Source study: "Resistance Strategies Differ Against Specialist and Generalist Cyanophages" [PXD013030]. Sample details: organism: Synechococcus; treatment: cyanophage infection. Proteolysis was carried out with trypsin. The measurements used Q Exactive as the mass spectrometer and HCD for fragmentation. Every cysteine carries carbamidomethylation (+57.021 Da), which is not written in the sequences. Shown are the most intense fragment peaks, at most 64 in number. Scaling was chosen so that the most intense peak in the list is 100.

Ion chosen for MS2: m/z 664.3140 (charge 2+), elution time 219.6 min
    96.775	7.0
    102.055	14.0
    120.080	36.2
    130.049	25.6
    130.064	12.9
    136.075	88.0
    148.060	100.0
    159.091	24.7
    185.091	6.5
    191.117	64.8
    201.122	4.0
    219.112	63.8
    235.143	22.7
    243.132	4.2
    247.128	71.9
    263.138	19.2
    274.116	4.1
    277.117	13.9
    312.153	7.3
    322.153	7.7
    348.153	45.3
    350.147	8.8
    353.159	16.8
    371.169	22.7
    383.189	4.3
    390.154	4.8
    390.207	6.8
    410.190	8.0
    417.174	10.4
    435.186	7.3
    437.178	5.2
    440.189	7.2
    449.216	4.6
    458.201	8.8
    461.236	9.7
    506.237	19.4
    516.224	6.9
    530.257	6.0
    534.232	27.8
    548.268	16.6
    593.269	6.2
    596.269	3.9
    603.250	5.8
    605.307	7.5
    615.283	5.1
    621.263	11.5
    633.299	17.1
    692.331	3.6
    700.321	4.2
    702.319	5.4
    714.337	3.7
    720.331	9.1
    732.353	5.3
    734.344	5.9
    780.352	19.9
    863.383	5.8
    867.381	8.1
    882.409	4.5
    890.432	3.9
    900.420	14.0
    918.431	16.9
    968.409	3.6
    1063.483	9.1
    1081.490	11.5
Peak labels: Imm-E at 102.06, Imm-F at 120.08, y1-H2O at 130.05, Imm-Y at 136.08, y1 at 148.06, Imm-W at 159.09, int PS at 185.09, int YV-CO at 235.14, y2 at 247.13, int YV at 263.14, int SW at 274.12, int WY-CO at 322.15, int WY at 350.15, int PSW-H2O at 353.16, int PSW at 371.17, y3 at 410.19, int SWY at 437.18, int WYV at 449.22, b5-H2O at 530.26, int PSWY at 534.23, b5 at 548.27, y4 at 596.27, int PSWYV at 633.30, b7-H2O at 714.34, b7 at 732.35, y6 at 780.35, a8 at 890.43, b8-H2O at 900.42, b8 at 918.43, b9-H2O at 1063.48, b9 at 1081.49
Candidate sequences:
1. TFDLAPSWYVE - very likely
Modified residues: none
Matched intensity: 62%
Bond coverage: 5 of 10
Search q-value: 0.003
Cleavage: one end was not made by the enzyme
Residues the ladder does not order: T1-A5, P6-S7